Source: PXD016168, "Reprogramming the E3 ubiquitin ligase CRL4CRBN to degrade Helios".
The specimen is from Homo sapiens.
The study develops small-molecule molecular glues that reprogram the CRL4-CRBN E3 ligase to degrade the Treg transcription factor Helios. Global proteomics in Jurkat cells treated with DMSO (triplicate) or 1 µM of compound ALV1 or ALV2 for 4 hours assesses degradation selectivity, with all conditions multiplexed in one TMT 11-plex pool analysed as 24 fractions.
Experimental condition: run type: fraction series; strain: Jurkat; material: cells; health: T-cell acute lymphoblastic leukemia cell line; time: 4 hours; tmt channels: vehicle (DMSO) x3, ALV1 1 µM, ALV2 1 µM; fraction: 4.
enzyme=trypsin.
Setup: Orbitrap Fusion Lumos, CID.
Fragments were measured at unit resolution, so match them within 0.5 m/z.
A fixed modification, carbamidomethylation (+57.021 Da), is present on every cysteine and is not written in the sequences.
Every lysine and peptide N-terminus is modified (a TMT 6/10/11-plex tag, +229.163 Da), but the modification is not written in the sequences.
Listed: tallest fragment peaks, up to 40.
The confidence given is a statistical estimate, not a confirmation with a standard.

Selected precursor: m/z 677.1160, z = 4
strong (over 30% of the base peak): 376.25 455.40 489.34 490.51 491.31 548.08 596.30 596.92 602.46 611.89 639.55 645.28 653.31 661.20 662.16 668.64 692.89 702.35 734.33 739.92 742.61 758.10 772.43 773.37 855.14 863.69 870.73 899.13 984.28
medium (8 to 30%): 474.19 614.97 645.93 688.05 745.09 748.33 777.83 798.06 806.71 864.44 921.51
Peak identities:
m/z 376.25: y1
m/z 489.34: y2
m/z 602.46: y3
m/z 661.20: y9^2+
m/z 742.61: y10^2+
m/z 863.69: y12^2+
m/z 899.13: y13^2+
m/z 688.05: y15^3+
m/z 745.09: y17^3+
m/z 474.19: b2
m/z 772.43: b5
m/z 455.40: b6^2+
m/z 611.89: b9^2+
m/z 758.10: b11^2+
m/z 870.73: b13^2+
m/z 984.28: b15^2+
m/z 702.35: b16^3+
m/z 548.08: b8^2+ or y7^2+
m/z 806.71: y11^2+ or b12^2+
m/z 773.37: b5 13C
Suggested sequence: EDGLQHANQYEPQLNHLLK (secure)
Mods: only the fixed ones
Calculated monoisotopic mass: 2704.4339 Da
Explained intensity: 54%
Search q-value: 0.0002
Protein's organism: Homo sapiens
Residues whose order the peaks leave open: E1-D2, G3-L4, N8-Q9, P12-Q13, L14-N15